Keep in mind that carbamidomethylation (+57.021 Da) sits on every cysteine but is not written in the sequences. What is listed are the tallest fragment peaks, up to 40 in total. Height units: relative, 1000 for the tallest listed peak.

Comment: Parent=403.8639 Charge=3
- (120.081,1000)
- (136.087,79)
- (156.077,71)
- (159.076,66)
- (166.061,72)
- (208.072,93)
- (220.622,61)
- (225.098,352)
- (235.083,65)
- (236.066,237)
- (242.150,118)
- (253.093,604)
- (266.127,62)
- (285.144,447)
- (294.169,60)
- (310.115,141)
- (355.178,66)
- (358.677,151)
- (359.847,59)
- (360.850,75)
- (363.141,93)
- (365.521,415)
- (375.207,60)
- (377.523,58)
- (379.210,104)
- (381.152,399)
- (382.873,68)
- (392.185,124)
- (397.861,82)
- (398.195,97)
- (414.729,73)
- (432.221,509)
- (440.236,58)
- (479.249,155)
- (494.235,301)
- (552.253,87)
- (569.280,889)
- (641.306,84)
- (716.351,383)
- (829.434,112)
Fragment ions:
y3 +RQE: 432.221
y4 +H: 569.280
y4²⁺: 285.144
y5 +F: 716.351
y5²⁺: 358.677
y6 +L: 829.434
y8²⁺ +GA: 479.249
y9³⁺ +H: 365.521
b2 +DH: 253.093
b3 +G: 310.115
b4 +A: 381.152
b5 +L: 494.235
b6 +F: 641.306
y4-NH3: 552.253
b2-H2O: 235.083
b4-H2O: 363.141
a2: 225.098
prec-H2O³⁺: 397.861
int. GAL: 242.150
int. HGA: 266.127
int. HR: 294.169
int. HGAL: 379.210
immonium F: 120.081
prec-H2O³⁺ 13C: 398.195
Top candidate: DHGALFHRQE (prob. 0.99)
Elemental formula: C52H76N18O16
Monoisotopic mass: 1208.5687 Da
Precursor error: +1.0 ppm
Explained intensity: 84%
Cleavages seen: 7 of 9
Protein's organism: Trichoplusia ni
Observed mass: 1208.570 Da

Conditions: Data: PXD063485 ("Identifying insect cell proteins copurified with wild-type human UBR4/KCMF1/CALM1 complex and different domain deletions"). This sample is of Trichoplusia ni origin. Recorded for this sample: strain: High Five cells; material: purified recombinant human UBR4/KCMF1/CALM1 complex with copurified insect proteins; extract: HisTrap affinity and size-exclusion purification. Digested with Asp-N. Setup: Orbitrap Exploris 480, HCD.